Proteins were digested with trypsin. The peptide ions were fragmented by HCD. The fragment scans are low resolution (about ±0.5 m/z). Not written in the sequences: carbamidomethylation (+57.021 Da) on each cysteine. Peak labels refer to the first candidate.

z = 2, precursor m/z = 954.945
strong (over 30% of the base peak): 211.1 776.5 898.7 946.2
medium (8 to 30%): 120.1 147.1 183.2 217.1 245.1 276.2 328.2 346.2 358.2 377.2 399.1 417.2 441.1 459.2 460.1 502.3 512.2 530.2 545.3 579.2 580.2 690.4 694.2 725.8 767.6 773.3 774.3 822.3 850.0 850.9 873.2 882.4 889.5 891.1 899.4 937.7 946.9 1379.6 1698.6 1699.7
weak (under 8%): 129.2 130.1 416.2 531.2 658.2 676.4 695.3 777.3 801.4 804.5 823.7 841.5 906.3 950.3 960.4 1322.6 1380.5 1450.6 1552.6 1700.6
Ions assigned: 120.1 -> imm(F), 129.2 -> y(1)-H2O+, 147.1 -> y(1)+, 183.2 -> a(2)+, 211.1 -> b(2)+, 276.2 -> y(2)+, 358.2 -> b(3)+, 377.2 -> y(3)+, 441.1 -> b(4)-H2O+, 459.2 -> b(4)+, 502.3 -> a(5)+, 512.2 -> b(5)-H2O+, 530.2 -> b(5)+, 579.2 -> y(5)+, 580.2 -> y(5)+ isotope, 658.2 -> b(7)+, 676.4 -> y(6)-H2O+, 690.4 -> y(13)++, 694.2 -> y(6)+, 695.3 -> y(6)+ isotope, 725.8 -> y(14)++, 773.3 -> b(8)+, 774.3 -> b(8)+ isotope, 776.5 -> y(15)++, 804.5 -> y(7)-H2O+, 822.3 -> y(7)+, 850.0 -> y(16)++, 889.5 -> y(17)-H2O++, 898.7 -> y(17)++, 946.2 -> p-H2O++, 946.9 -> p-NH3++, 950.3 -> y(8)+, 1322.6 -> y(12)+, 1379.6 -> y(13)+, 1380.5 -> y(13)+ isotope, 1450.6 -> y(14)+, 1698.6 -> y(16)+
First choice: LPFTAGAN[Deamidated]GEQKDSDTEK, probability 95%
Molecular formula: C80H125N21O33 | Monoisotopic mass: 1907.8749 Da | Cleavages seen: 15 of 17 | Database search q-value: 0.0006 | Measured neutral mass: 1907.875 Da | Residues whose order the peaks leave open: G9-E10, S14-D15